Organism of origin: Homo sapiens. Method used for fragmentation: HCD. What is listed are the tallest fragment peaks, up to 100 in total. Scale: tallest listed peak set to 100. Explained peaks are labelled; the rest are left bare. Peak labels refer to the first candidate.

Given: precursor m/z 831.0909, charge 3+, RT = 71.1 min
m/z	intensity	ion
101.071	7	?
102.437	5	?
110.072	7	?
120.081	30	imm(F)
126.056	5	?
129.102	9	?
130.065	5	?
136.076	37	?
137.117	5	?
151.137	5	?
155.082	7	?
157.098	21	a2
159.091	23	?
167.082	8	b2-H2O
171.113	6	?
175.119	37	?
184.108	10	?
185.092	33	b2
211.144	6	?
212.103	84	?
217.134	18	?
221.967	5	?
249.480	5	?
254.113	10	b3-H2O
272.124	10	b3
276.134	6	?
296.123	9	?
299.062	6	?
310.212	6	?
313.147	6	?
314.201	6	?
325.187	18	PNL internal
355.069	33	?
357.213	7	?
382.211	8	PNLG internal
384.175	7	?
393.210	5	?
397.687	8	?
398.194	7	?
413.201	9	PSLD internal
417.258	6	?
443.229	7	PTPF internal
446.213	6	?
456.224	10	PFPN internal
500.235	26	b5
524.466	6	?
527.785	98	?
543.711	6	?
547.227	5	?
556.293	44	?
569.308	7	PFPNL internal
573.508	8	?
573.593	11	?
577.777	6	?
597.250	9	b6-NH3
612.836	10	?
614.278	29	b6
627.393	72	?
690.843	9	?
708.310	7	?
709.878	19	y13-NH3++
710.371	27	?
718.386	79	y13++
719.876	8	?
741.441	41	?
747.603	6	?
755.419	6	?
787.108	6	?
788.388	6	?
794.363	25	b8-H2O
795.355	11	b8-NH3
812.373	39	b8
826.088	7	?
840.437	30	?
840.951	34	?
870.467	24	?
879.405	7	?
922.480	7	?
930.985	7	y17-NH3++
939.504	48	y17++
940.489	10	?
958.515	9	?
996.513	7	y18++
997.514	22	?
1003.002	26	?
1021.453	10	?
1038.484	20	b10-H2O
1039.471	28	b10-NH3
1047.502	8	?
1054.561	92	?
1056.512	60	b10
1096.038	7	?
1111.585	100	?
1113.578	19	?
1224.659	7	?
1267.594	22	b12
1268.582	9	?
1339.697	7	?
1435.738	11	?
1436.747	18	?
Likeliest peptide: SPSLDNPTPFPNLGPSEN(+0.98)PLKRL [about even, 55%] or SPSLDNPTPFPN(+0.98)LGPSENPLKRL [less likely, 30%]
Protein: Interferon regulatory factor 3 (IRF3, Q14653); Observed mass: 2490.251 Da